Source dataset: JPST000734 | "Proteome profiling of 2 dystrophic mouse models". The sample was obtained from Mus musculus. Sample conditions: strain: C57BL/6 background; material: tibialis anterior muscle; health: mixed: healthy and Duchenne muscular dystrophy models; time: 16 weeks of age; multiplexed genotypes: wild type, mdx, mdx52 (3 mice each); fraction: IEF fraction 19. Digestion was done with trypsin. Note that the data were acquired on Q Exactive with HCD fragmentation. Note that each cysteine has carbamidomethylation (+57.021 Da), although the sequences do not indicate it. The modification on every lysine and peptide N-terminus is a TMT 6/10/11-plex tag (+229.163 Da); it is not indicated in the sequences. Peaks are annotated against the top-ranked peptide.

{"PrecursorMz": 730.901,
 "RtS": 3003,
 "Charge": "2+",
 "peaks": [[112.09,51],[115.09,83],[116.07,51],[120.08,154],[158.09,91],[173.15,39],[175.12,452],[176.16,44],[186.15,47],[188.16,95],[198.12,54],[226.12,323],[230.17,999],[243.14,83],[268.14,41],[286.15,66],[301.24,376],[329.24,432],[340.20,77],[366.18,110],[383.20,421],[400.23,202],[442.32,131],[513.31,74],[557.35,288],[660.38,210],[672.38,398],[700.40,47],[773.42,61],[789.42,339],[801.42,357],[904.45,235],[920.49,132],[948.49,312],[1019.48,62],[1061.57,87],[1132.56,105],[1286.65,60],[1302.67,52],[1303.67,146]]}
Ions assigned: 230.17: intact tag, 175.12: y1+, 329.24: b1+, 383.20: y3-NH3+, 672.38: b4+, 301.24: a1+, 801.42: b5+, 789.42: y6+, 226.12: int PQ, 948.49: b6+, 557.35: b3+, 904.45: y7+, 660.38: y5+, 400.23: y3+, 120.08: imm F, 920.49: a6+, 442.32: b2+, 1132.56: y9+, 158.09: y1-NH3+, 1061.57: b7+, 513.31: y4+, 286.15: y2-NH3+, 1019.48: y8+, 773.42: a5+, 198.12: int PQ-CO, 112.09: imm R-NH3
Match: VIDDEFLPQR
Reliability: confident, 99%
Modified residues: only the fixed ones; Calculated monoisotopic mass: 1459.7874 Da; Share of listed intensity explained: 87%; Source protein: Microtubule-associated protein (Map4, A0A0G2JFH2); Residues: 108-117; Measured neutral mass: 1459.787 Da